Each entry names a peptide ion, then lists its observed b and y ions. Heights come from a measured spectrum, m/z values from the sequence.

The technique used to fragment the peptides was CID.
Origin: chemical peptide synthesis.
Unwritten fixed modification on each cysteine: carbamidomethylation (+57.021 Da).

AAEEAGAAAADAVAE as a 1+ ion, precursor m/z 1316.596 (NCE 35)
401.167; 2 "b4"
472.204; 5 "b5"
504.230; 1 "y5"
529.225; 10 "b6"
575.267; 1 "y6"
600.262; 30 "b7"
646.304; 10 "y7"
671.299; 81 "b8"
717.341; 19 "y8"
742.337; 135 "b9"
788.378; 5 "y9"
813.374; 130 "b10"
845.400; 19 "y10"
916.437; 13 "y11"
928.401; 165 "b11"
999.438; 334 "b12"
1045.480; 7 "y12"
1098.506; 999 "b13"
1169.543; 429 "b14"
1174.522; 11 "y13"
1245.559; 1 "y14"

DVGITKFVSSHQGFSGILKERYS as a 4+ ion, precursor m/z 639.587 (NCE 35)
213.111; 7 "y3^2+"
215.103; 49 "b2"
228.122; 4 "y5^3+"
269.113; 9 "y2"
272.124; 77 "b3"
303.512; 5 "y7^3+"
341.680; 21 "y5^2+"
351.529; 5 "y9^3+"
381.213; 9 "b7^2+"
385.208; 29 "b4"
391.208; 3 "b11^3+"
398.222; 53 "y6^2+"
400.552; 12 "y10^3+"
419.559; 6 "y11^3+"
425.214; 41 "y3"
430.747; 8 "b8^2+"
454.764; 22 "y7^2+"
462.245; 10 "y12^3+"
474.263; 12 "b9^2+"
483.274; 17 "y8^2+"
486.256; 24 "b5"
501.925; 19 "b14^3+"
507.932; 98 "y13^3+"
526.790; 51 "y9^2+"
536.943; 34 "y14^3+"
554.257; 171 "y4"
586.309; 999 "b11^2+"
587.637; 259 "b17^3+"
598.976; 104 "y16^3+"
600.325; 135 "y10^2+"
614.351; 108 "b6"
628.835; 256 "y11^2+"
650.338; 75 "b12^2+"
682.352; 166 "y5"
692.865; 265 "y12^2+"
752.383; 52 "b14^2+"
761.394; 143 "y13^2+"
761.419; 143 "b7"
763.078; 63 "b21^3+"
795.436; 127 "y6"
804.910; 35 "y14^2+"
817.432; 48 "b22^3+"
824.410; 91 "b16^2+"
860.488; 35 "b8"
880.952; 40 "b17^2+"
897.960; 45 "y16^2+"
908.520; 54 "y7"
937.494; 43 "b18^2+"
947.520; 30 "b9"
965.541; 22 "y8"
1001.541; 7 "b19^2+"
1034.552; 21 "b10"
1035.542; 40 "y18^2+"
1052.573; 25 "y9"
1142.608; 3 "y20^2+"
1171.611; 5 "b11"
1199.642; 3 "y10"
1220.653; 1 "y22^2+"
1225.645; 1 "b22^2+"
1256.663; 12 "y11"
1299.669; 1 "b12"
1356.691; 1 "b13"
1384.722; 3 "y12"
1608.813; 1 "y14"
1695.845; 1 "y15"

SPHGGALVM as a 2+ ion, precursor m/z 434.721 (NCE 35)
150.058; 316 "y1"
185.092; 6 "b2"
190.090; 5 "b4^2+"
249.127; 139 "y2"
254.119; 4 "b6^2+"
310.661; 17 "b7^2+"
322.151; 24 "b3"
342.679; 3 "y7^2+"
360.195; 547 "b8^2+"
362.211; 18 "y3"
379.172; 20 "b4"
391.205; 11 "y8^2+"
490.269; 7 "y5"
507.231; 23 "b6"
547.291; 7 "y6"
620.315; 254 "b7"
684.350; 11 "y7"
719.383; 999 "b8"

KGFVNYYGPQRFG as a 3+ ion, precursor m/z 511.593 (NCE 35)
167.100; 1 "b3^2+"
186.124; 9 "b2"
216.634; 2 "b4^2+"
223.108; 22 "y2"
254.137; 3 "y4^2+"
302.664; 701 "y5^2+"
331.174; 598 "y6^2+"
333.192; 6 "b3"
355.187; 40 "b6^2+"
379.209; 123 "y3"
412.706; 239 "y7^2+"
432.261; 44 "b4"
436.719; 339 "b7^2+"
465.229; 474 "b8^2+"
494.238; 63 "y8^2+"
507.267; 28 "y4"
546.303; 72 "b5"
551.259; 40 "y9^2+"
577.785; 92 "b10^2+"
600.793; 11 "y10^2+"
604.320; 525 "y5"
655.836; 191 "b11^2+"
661.342; 999 "y6"
674.328; 6 "y11^2+"
702.838; 18 "y12^2+"
709.367; 747 "b6"
729.370; 74 "b12^2+"
824.405; 64 "y7"
872.430; 239 "b7"
929.452; 243 "b8"
987.468; 1 "y8"
1026.504; 1 "b9"

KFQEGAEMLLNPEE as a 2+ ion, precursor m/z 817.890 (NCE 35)
276.171; 6 "b2"
277.103; 15 "y2"
374.156; 574 "y3"
404.229; 10 "b3"
461.210; 10 "b8^2+"
488.199; 294 "y4"
517.752; 3 "b9^2+"
533.272; 17 "b4"
574.294; 11 "b10^2+"
590.293; 8 "b5"
601.283; 89 "y5"
631.316; 24 "b11^2+"
661.330; 74 "b6"
679.842; 34 "b12^2+"
714.367; 112 "y6"
744.364; 210 "b13^2+"
790.373; 94 "b7"
845.407; 62 "y7"
921.413; 153 "b8"
974.450; 70 "y8"
1034.498; 235 "b9"
1045.487; 8 "y9"
1102.509; 17 "y10"
1147.582; 623 "b10"
1231.551; 21 "y11"
1261.625; 999 "b11"
1358.677; 9 "b12"
1359.610; 17 "y12"
1487.720; 2 "b13"
1506.678; 2 "y13"

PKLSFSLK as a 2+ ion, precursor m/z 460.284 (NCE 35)
147.113; 25 "y1"
213.639; 1 "b4^2+"
226.155; 218 "b2"
260.197; 14 "y2"
339.239; 88 "b3"
347.229; 21 "y3"
387.231; 2 "b7^2+"
411.758; 170 "y7^2+"
426.271; 20 "b4"
494.297; 34 "y4"
573.340; 18 "b5"
581.329; 230 "y5"
660.372; 26 "b6"
694.413; 999 "y6"
773.456; 127 "b7"
822.508; 135 "y7"

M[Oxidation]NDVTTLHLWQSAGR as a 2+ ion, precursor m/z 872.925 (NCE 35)
262.086; 15 "b2"
303.178; 20 "y3"
377.113; 154 "b3"
390.210; 150 "y4"
409.219; 6 "y7^2+"
476.181; 103 "b4"
518.268; 222 "y5"
521.255; 26 "b9^2+"
534.291; 14 "y9^2+"
577.229; 24 "b5"
614.295; 40 "b10^2+"
635.339; 111 "y11^2+"
684.873; 263 "y12^2+"
704.347; 744 "y6"
742.386; 204 "y13^2+"
757.359; 102 "b13^2+"
785.870; 77 "b14^2+"
791.360; 161 "b7"
799.408; 146 "y14^2+"
817.432; 552 "y7"
928.419; 203 "b8"
954.490; 999 "y8"
1041.503; 332 "b9"
1067.574; 255 "y9"
1168.622; 325 "y10"
1227.583; 91 "b10"
1269.670; 566 "y11"
1355.641; 84 "b11"
1368.738; 87 "y12"
1442.673; 17 "b12"
1483.765; 15 "y13"
1513.710; 53 "b13"
1570.732; 27 "b14"
1597.808; 9 "y14"

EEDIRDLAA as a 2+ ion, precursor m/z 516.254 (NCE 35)
161.092; 161 "y2"
259.092; 44 "b2"
273.156; 4 "y5^2+"
274.176; 12 "y3"
322.156; 7 "b5^2+"
374.119; 24 "b3"
387.211; 44 "y7^2+"
389.203; 37 "y4"
436.211; 45 "b7^2+"
471.730; 999 "b8^2+"
487.203; 67 "b4"
545.304; 202 "y5"
643.305; 29 "b5"
658.388; 48 "y6"
758.332; 13 "b6"
773.415; 120 "y7"
871.416; 128 "b7"
942.453; 20 "b8"